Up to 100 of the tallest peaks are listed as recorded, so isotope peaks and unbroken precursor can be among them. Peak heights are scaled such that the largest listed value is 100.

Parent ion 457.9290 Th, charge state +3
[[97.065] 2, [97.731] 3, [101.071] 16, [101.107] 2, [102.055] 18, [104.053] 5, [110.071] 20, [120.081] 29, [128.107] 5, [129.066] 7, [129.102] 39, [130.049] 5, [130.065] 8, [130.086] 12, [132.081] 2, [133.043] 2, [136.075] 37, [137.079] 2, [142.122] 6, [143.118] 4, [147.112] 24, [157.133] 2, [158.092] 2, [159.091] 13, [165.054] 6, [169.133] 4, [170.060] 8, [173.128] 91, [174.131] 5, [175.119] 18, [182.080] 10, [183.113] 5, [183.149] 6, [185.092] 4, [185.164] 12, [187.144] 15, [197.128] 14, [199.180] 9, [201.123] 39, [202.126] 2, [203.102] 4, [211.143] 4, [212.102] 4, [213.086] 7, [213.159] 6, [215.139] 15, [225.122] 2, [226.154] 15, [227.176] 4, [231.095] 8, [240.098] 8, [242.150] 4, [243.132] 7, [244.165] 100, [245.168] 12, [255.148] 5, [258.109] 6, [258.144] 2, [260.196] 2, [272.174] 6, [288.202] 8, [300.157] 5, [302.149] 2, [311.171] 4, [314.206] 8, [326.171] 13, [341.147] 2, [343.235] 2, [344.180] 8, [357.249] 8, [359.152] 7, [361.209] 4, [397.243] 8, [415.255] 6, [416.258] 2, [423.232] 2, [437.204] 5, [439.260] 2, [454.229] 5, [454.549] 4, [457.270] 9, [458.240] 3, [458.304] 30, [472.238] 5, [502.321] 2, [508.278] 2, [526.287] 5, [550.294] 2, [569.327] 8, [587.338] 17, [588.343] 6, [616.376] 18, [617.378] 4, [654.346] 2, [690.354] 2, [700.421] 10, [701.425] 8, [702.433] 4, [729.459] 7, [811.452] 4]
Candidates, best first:
  SILTEQLETIPK (high, 99%)
PTMs: none
Chemical formula: C61H106N14O21
Theoretical neutral mass: 1370.7657 Da
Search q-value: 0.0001
Species: Mus musculus
Precursor neutral mass: 1370.765 Da
Order not fixed by the main ion series: S1-I2, E5-Q6, E8-T9
Fragment assignments:
101.071: immonium Q
101.107: immonium K
102.055: immonium E
129.102: y1-H2O
130.086: y1-NH3
147.112: y1
173.128: a2
174.131: a2 13C
183.113: b2-H2O
201.123: b2
202.126: b2 13C
226.154: y2-H2O
244.165: y2
245.168: y2 13C
314.206: b3
326.171: LTE-H2O internal
341.147: TEQ-H2O internal
344.180: LTE internal
357.249: y3
359.152: TEQ internal
397.243: b4-H2O
415.255: b4
416.258: b4 13C
472.238: LTEQ internal
526.287: b5-H2O
569.327: y5-H2O
587.338: y5
588.343: y5 13C
654.346: b6-H2O
700.421: y6
701.425: y6 13C
702.433: y6 13C2
811.452: y7-NH3

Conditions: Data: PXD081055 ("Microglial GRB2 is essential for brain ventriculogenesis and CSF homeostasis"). Material from Mus musculus was analysed. The sample: material: whole brain; genotype: microglia-specific Grb2 knockout (Cx3cr1-Cre Grb2 fl/fl); health: hydrocephalus. Digest: trypsin. Spectra were acquired by HCD fragmentation; the instrument was Q Exactive Plus.